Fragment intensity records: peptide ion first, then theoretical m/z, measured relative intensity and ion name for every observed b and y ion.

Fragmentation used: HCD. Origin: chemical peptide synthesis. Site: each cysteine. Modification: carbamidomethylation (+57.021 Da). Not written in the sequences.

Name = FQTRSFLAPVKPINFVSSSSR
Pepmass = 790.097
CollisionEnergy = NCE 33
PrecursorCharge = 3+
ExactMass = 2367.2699
mass & Abundance & ion \\
175.119 & 70 & y1 \\
262.151 & 10 & y2 \\
276.134 & 20 & b2 \\
349.183 & 20 & y3 \\
384.195 & 20 & b6^2 \\
436.215 & 20 & y4 \\
440.737 & 30 & b7^2 \\
476.256 & 20 & b8^2 \\
523.247 & 150 & y5 \\
524.782 & 40 & b9^2 \\
533.283 & 20 & b4 \\
547.285 & 100 & y10^2 \\
611.333 & 120 & y11^2 \\
620.315 & 20 & b5 \\
622.315 & 160 & y6 \\
638.364 & 10 & b11^2 \\
686.890 & 70 & b12^2 \\
709.394 & 40 & y13^2 \\
743.432 & 20 & b13^2 \\
767.383 & 50 & b6 \\
769.384 & 170 & y7 \\
880.468 & 120 & b7 \\
883.427 & 390 & y8 \\
923.522 & 180 & b16^2 \\
951.505 & 569 & b8 \\
996.511 & 150 & y9 \\
1010.554 & 20 & b18^2 \\
1048.557 & 30 & b9 \\
1093.564 & 999 & y10 \\
1147.626 & 290 & b10 \\
1221.659 & 70 & y11 \\
1275.721 & 240 & b11 \\
1320.727 & 30 & y12 \\
1417.780 & 30 & y13 \\

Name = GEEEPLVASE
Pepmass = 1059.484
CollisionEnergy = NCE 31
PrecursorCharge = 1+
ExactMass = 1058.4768
mass & Abundance & ion \\
187.071 & 370 & b2 \\
235.092 & 180 & y2 \\
306.130 & 50 & y3 \\
316.114 & 290 & b3 \\
405.198 & 150 & y4 \\
445.157 & 340 & b4 \\
542.209 & 170 & b5 \\
615.335 & 999 & y6 \\
655.293 & 529 & b6 \\
754.362 & 759 & b7 \\
825.399 & 260 & b8 \\
912.431 & 70 & b9 \\

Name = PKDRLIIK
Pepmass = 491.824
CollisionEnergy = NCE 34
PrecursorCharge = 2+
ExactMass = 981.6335
mass & Abundance & ion \\
147.113 & 719 & y1 \\
226.155 & 90 & b2 \\
249.145 & 30 & b4^2 \\
260.197 & 330 & y2 \\
305.687 & 90 & b5^2 \\
341.182 & 40 & b3 \\
362.229 & 509 & b6^2 \\
373.281 & 30 & y3 \\
418.771 & 360 & b7^2 \\
443.298 & 110 & y7^2 \\
486.365 & 10 & y4 \\
497.283 & 130 & b4 \\
610.367 & 220 & b5 \\
642.466 & 120 & y5 \\
723.451 & 999 & b6 \\
757.493 & 519 & y6 \\
836.535 & 589 & b7 \\
885.588 & 480 & y7 \\

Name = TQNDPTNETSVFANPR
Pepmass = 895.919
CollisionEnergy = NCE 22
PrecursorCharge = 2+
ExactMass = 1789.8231
mass & Abundance & ion \\
230.114 & 529 & b2 \\
272.172 & 819 & y2 \\
344.156 & 150 & b3 \\
386.215 & 480 & y3 \\
457.252 & 350 & y4 \\
459.183 & 999 & b4 \\
604.320 & 979 & y5 \\
657.284 & 40 & b6 \\
666.831 & 330 & y12^2 \\
703.389 & 140 & y6 \\
724.344 & 110 & y13^2 \\
771.327 & 110 & b7 \\
781.366 & 519 & y14^2 \\
790.421 & 260 & y7 \\
891.468 & 410 & y8 \\
900.369 & 230 & b8 \\
1001.417 & 90 & b9 \\
1020.511 & 220 & y9 \\
1088.449 & 40 & b10 \\
1134.554 & 100 & y10 \\
1187.517 & 320 & b11 \\
1235.601 & 30 & y11 \\
1332.654 & 829 & y12 \\
1334.586 & 80 & b12 \\
1405.623 & 110 & b13 \\
1447.681 & 130 & y13 \\
1519.666 & 100 & b14 \\
1561.724 & 140 & y14 \\

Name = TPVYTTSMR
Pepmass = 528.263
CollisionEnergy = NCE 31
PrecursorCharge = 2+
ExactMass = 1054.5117
mass & Abundance & ion \\
175.119 & 40 & y1 \\
199.108 & 200 & b2 \\
298.176 & 150 & b3 \\
306.159 & 10 & y2 \\
393.191 & 40 & y3 \\
461.239 & 40 & b4 \\
477.739 & 250 & y8^2 \\
494.239 & 120 & y4 \\
595.287 & 450 & y5 \\
758.350 & 999 & y6 \\
857.419 & 480 & y7 \\
954.471 & 60 & y8 \\

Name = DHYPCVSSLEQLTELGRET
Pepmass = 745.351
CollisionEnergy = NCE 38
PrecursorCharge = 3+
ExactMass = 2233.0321
mass & Abundance & ion \\
120.066 & 110 & y1 \\
253.093 & 599 & b2 \\
288.161 & 20 & y5^2 \\
337.124 & 40 & b5^2 \\
386.658 & 60 & b6^2 \\
403.206 & 20 & y7^2 \\
405.209 & 90 & y3 \\
416.156 & 679 & b3 \\
430.174 & 30 & b7^2 \\
462.231 & 509 & y4 \\
513.209 & 90 & b4 \\
530.232 & 50 & b9^2 \\
575.315 & 589 & y5 \\
673.240 & 220 & b5 \\
704.357 & 480 & y6 \\
772.308 & 190 & b6 \\
805.405 & 999 & y7 \\
859.340 & 60 & b7 \\
918.489 & 330 & y8 \\
946.372 & 120 & b8 \\
1046.548 & 180 & y9 \\
1059.456 & 100 & b9 \\
1175.590 & 100 & y10 \\
1188.499 & 110 & b10 \\
1316.558 & 40 & b11 \\

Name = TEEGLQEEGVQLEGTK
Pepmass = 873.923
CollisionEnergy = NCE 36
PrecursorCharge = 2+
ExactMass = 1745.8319
mass & Abundance & ion \\
147.113 & 140 & y1 \\
231.098 & 999 & b2 \\
248.160 & 100 & y2 \\
305.182 & 599 & y3 \\
360.140 & 180 & b3 \\
417.162 & 290 & b4 \\
434.225 & 470 & y4 \\
530.246 & 80 & b5 \\
547.309 & 579 & y5 \\
675.367 & 440 & y6 \\
774.436 & 130 & y7 \\
787.347 & 10 & b7 \\
831.457 & 579 & y8 \\
960.500 & 420 & y9 \\
1089.542 & 440 & y10 \\
1217.601 & 200 & y11 \\
1330.685 & 60 & y12 \\
1387.706 & 120 & y13 \\
1516.749 & 20 & y14 \\

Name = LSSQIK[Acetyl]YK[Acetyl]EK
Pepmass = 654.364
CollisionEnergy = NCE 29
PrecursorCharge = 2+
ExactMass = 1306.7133
mass & Abundance & ion \\
147.113 & 90 & y1 \\
201.123 & 240 & b2 \\
276.155 & 100 & y2 \\
390.219 & 30 & y5^2 \\
416.214 & 180 & b4 \\
446.261 & 290 & y3 \\
446.761 & 100 & y6^2 \\
510.790 & 60 & y7^2 \\
529.298 & 60 & b5 \\
554.306 & 140 & y8^2 \\
597.822 & 40 & y9^2 \\
609.324 & 649 & y4 \\
699.404 & 30 & b6 \\
779.430 & 999 & y5 \\
892.514 & 689 & y6 \\
1020.572 & 140 & y7 \\
1107.604 & 330 & y8 \\
1194.636 & 230 & y9 \\

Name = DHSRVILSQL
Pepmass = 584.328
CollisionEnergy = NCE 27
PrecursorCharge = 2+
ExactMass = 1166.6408
mass & Abundance & ion \\
132.102 & 143 & y1 \\
253.093 & 362 & b2 \\
260.160 & 307 & y2 \\
298.151 & 44 & b5^2 \\
340.125 & 33 & b3 \\
347.193 & 373 & y3 \\
354.693 & 198 & b6^2 \\
411.235 & 560 & b7^2 \\
454.751 & 428 & b8^2 \\
460.277 & 143 & y4 \\
518.780 & 933 & b9^2 \\
526.814 & 99 & y9^2 \\
573.361 & 33 & y5 \\
595.295 & 132 & b5 \\
708.379 & 615 & b6 \\
821.463 & 999 & b7 \\
828.530 & 44 & y7 \\
908.495 & 549 & b8 \\
915.562 & 285 & y8 \\
1036.553 & 187 & b9 \\

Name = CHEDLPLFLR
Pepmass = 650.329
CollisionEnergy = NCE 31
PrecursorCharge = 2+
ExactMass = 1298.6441
mass & Abundance & ion \\
175.119 & 160 & y1 \\
288.203 & 30 & y2 \\
298.097 & 849 & b2 \\
427.139 & 180 & b3 \\
542.166 & 210 & b4 \\
570.314 & 480 & y9^2 \\
645.408 & 619 & y5 \\
655.250 & 170 & b5 \\
758.492 & 490 & y6 \\
873.519 & 519 & y7 \\
1002.562 & 999 & y8 \\
1012.456 & 30 & b8 \\

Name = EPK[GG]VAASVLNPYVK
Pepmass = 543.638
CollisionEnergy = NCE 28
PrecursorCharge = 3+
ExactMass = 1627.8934
mass & Abundance & ion \\
147.113 & 70 & y1 \\
246.181 & 60 & y2 \\
253.652 & 20 & y4^2 \\
310.674 & 20 & y5^2 \\
367.216 & 70 & y6^2 \\
399.211 & 10 & b7^2 \\
409.245 & 40 & y3 \\
448.745 & 10 & b8^2 \\
460.266 & 30 & y8^2 \\
469.241 & 10 & b3 \\
505.287 & 20 & b9^2 \\
506.297 & 589 & y4 \\
568.309 & 20 & b4 \\
620.340 & 619 & y5 \\
639.346 & 20 & b5 \\
692.367 & 150 & b12^2 \\
710.383 & 40 & b6 \\
733.424 & 999 & y6 \\
750.433 & 10 & y13^2 \\
797.415 & 100 & b7 \\
832.493 & 150 & y7 \\
896.484 & 90 & b8 \\
919.525 & 170 & y8 \\
990.562 & 50 & y9 \\
1009.568 & 10 & b9 \\

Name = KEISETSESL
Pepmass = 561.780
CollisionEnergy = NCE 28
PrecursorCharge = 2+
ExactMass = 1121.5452
mass & Abundance & ion \\
132.102 & 400 & y1 \\
219.134 & 999 & y2 \\
258.145 & 30 & b2 \\
348.177 & 30 & y3 \\
371.229 & 200 & b3 \\
435.209 & 60 & y4 \\
452.717 & 30 & b8^2 \\
458.261 & 30 & b4 \\
496.233 & 80 & b9^2 \\
536.256 & 60 & y5 \\
587.304 & 150 & b5 \\
688.351 & 210 & b6 \\
752.331 & 30 & y7 \\
775.383 & 170 & b7 \\
904.426 & 729 & b8 \\
991.458 & 350 & b9 \\

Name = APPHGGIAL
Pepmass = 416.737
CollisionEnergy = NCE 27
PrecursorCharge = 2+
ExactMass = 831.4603
mass & Abundance & ion \\
132.102 & 719 & y1 \\
169.097 & 190 & b2 \\
203.139 & 460 & y2 \\
266.150 & 60 & b3 \\
315.672 & 300 & b7^2 \\
351.190 & 90 & b8^2 \\
381.219 & 190 & y8^2 \\
403.209 & 50 & b4 \\
430.266 & 10 & y5 \\
460.230 & 30 & b5 \\
517.252 & 70 & b6 \\
567.325 & 40 & y6 \\
630.336 & 999 & b7 \\
664.378 & 539 & y7 \\
701.373 & 739 & b8 \\
761.430 & 130 & y8 \\